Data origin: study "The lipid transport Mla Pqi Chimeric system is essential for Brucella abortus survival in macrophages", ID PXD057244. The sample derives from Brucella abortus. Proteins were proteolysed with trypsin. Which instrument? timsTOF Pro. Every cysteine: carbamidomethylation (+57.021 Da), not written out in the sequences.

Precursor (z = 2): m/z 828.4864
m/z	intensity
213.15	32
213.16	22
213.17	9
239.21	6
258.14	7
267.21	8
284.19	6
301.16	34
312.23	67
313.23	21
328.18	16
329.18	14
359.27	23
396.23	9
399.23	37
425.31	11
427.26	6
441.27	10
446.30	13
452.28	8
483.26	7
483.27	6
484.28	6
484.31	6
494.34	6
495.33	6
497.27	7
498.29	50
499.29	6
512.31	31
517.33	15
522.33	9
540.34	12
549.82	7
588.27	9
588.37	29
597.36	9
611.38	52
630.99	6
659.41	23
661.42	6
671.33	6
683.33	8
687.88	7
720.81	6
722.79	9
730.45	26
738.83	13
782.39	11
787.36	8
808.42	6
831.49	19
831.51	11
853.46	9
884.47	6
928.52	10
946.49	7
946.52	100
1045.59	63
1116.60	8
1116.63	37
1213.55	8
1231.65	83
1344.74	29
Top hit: VIVLDAVDTAAAASLVK (99%)
PTMs: none
Molecular formula: C74H130N18O24
Calculated monoisotopic mass: 1654.9505 Da
Error: +4.7 ppm
Explained intensity: 62%
Backbone bonds with an ion: 13 of 16
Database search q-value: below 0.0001
Protein: Hypothetical sugar ABC transporter periplasmic sugar-binding protein (BruAb2_0915, Q576Y3)
Protein positions: 89-105
Organism: Brucella abortus
Observed mass: 1654.958 Da
Ions assigned: 213.16 = b2; 312.23 = b3; 328.18 = int VLD; 359.27 = y3; 399.23 = int VLDA; 425.31 = b4; 441.27 = int IVLD; 446.30 = y4; 517.33 = y5; 522.33 = b5-H2O; 540.34 = b5; 549.82 = y12-H2O^2+; 588.37 = y6; 611.38 = b6; 659.41 = y7; 730.45 = y8; 831.49 = y9; 928.52 = y10-H2O; 946.52 = y10; 1045.59 = y11; 1116.63 = y12; 1231.65 = y13; 1344.74 = y14